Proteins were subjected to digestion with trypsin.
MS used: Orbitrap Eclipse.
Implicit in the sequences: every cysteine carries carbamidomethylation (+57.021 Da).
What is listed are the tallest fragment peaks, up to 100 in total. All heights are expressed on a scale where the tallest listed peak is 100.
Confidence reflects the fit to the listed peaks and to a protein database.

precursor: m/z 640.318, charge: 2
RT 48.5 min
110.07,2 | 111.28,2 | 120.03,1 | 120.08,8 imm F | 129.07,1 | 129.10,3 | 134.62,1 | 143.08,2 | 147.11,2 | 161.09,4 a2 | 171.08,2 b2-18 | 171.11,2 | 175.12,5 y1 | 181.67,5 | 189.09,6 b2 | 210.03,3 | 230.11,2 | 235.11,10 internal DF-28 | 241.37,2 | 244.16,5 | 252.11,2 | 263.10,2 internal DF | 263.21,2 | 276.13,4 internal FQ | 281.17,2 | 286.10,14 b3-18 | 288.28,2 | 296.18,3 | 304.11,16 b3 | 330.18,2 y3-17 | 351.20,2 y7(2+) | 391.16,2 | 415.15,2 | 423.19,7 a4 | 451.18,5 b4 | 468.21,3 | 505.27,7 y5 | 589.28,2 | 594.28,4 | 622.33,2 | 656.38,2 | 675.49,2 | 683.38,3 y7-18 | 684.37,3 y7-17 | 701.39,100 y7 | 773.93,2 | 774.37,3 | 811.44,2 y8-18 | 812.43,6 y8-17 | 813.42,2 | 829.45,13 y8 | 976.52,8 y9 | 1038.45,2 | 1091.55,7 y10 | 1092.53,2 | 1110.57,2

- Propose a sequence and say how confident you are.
  TSDFQPVSATAR
Chance of being right: 99%

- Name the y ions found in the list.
  y1, y5, y7, y8, y9 and y10.